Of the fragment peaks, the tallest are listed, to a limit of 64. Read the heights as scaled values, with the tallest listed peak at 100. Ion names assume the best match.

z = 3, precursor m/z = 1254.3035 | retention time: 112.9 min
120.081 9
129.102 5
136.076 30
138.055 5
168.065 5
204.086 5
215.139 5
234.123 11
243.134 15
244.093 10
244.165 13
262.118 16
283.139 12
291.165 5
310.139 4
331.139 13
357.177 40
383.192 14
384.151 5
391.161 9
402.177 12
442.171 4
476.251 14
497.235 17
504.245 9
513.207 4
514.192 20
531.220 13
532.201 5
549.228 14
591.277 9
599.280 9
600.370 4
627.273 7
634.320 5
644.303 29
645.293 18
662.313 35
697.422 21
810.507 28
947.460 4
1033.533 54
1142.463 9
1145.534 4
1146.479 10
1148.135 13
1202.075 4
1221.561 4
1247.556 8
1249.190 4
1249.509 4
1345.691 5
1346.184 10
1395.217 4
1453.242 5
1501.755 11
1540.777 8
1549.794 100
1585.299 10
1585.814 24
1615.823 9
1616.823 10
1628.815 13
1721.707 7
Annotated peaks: [(120.081, "Imm-F"), (129.102, "y1-H2O"), (215.139, "a2"), (234.123, "int(NF-CO)"), (243.134, "b2"), (244.093, "int(EN)"), (262.118, "int(NF)"), (283.139, "int(PAN)"), (310.139, "int(PPD)"), (357.177, "b3"), (391.161, "int(ENF)"), (476.251, "a4"), (504.245, "b4"), (591.277, "b5"), (600.370, "y6"), (634.320, "a6"), (644.303, "b6-H2O"), (662.313, "b6"), (697.422, "y7"), (810.507, "y8"), (1345.691, "y27^2"), (1346.184, "y27^2 13C"), (1395.217, "y28^2"), (1540.777, "y31-H2O^2"), (1549.794, "y31^2"), (1585.299, "y32^2"), (1628.815, "y33^2")]
Interpretation: IENFSAPPDVTTTTSSSSSSSSIRPANIDLPPSGIVK isolated at M+1, 0.90
Formula: C161H263N43O60
Calculated monoisotopic mass: 3758.8850 Da
Intensity explained: 53%
From protein: Disco-interacting protein 2 homolog B (DIP2B, Q9P265)
Taxon: Homo sapiens
Measured neutral mass: 3759.889 Da (M+1 peak)
Order taken from the database: I1-E2, P7-D9, T11-D29, P32-K37

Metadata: Origin (species): Homo sapiens. Experimental condition: method: strong cation exchange fractionation; extract: strong cation exchange peptide fraction; fraction: SCX fraction 4. Peptides were produced with trypsin as the protease. Which fragmentation method? HCD.